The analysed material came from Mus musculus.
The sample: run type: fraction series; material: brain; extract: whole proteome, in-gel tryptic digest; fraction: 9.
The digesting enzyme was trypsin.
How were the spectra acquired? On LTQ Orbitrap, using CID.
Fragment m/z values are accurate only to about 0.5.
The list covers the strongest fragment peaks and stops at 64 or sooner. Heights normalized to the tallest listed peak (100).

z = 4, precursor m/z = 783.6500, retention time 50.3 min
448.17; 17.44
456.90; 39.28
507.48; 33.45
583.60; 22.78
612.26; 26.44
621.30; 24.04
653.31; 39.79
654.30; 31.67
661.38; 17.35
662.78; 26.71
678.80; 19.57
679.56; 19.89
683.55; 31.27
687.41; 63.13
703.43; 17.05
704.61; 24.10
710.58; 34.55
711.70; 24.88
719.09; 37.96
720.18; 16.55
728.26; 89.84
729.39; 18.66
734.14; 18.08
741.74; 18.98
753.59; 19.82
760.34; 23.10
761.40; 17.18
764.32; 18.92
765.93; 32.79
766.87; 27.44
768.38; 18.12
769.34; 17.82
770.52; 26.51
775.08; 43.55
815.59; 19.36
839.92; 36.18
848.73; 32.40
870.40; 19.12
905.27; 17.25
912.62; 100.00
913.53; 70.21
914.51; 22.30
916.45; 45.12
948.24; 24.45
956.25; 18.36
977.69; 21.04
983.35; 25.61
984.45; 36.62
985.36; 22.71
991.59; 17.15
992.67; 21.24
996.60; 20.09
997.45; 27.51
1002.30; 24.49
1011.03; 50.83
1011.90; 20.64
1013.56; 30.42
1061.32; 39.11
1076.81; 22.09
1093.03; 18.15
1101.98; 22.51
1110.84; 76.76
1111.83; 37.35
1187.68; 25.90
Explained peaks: 621.30 (y5), 912.62 (y8), 456.90 (y8(2+)), 1013.56 (y9), 507.48 (y9(2+)), 679.56 (y12(2+)), 848.73 (y15(2+)), 905.27 (y16(2+)), 984.45 (y18(2+)), 870.40 (y23(3+)), 661.38 (b6), 760.34 (b7), 583.60 (b10(2+)), 719.09 (b13(2+)), 839.92 (b15(2+)), 1110.84 (b20(2+)), 1187.68 (b22(2+)), 913.53 (y8 iso1)
Candidates, best first:
1. ALSDHHVYLEGTLLKPNMVTPGHAC(pam)TQK (fair, 70%)